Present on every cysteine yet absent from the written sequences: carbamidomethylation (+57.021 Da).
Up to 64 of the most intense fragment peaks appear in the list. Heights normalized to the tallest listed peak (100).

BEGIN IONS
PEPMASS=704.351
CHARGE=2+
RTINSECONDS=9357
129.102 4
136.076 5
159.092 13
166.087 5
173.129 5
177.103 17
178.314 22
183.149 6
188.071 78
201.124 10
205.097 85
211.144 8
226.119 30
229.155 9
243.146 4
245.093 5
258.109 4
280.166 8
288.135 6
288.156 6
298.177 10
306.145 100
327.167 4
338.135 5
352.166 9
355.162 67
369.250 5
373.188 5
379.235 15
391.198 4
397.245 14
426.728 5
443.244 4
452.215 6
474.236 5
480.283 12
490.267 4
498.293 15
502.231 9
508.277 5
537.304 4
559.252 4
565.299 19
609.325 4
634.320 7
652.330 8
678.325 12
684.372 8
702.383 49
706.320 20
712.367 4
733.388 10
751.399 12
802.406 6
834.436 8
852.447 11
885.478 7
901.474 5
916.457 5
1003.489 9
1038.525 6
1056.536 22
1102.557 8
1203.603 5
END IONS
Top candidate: GFFPQEPLSVTW - 99%
Formula: C69H94N14O18 | Specificity: one end was not made by the enzyme
Peak annotations: y2 at 306.145, y6 at 702.383, y9 at 1056.536, b2 at 205.097, b3 at 352.166, b6 at 706.320, b8 at 916.457, b9 at 1003.489, b10 at 1102.557, b11 at 1203.603, y2-H2O at 288.135, y4-H2O at 474.236, y6-H2O at 684.372, y9-H2O at 1038.525, a2 at 177.103, a6 at 678.325, int. LS-CO at 173.129, int. PL-CO at 183.149, int. LS at 201.124, int. PL at 211.144, int. PQ at 226.119, int. QE at 258.109, int. PLS-H2O at 280.166, int. SVT at 288.156, int. PLS at 298.177, int. PQE at 355.162, int. FPQ at 373.188, int. PLSV at 397.245, int. PQEP at 452.215, int. PLSVT at 498.293, int. FPQE at 502.231, int. PQEPL at 565.299, int. PQEPLS at 652.330, imm. W at 159.092

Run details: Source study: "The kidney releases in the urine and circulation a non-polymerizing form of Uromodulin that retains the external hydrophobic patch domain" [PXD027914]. Species: Homo sapiens. Conditions of this sample: method: Orbitrap Fusion Lumos, chymotrypsin digest, EThcD. Digestion protease: chymotrypsin. These are HCD spectra.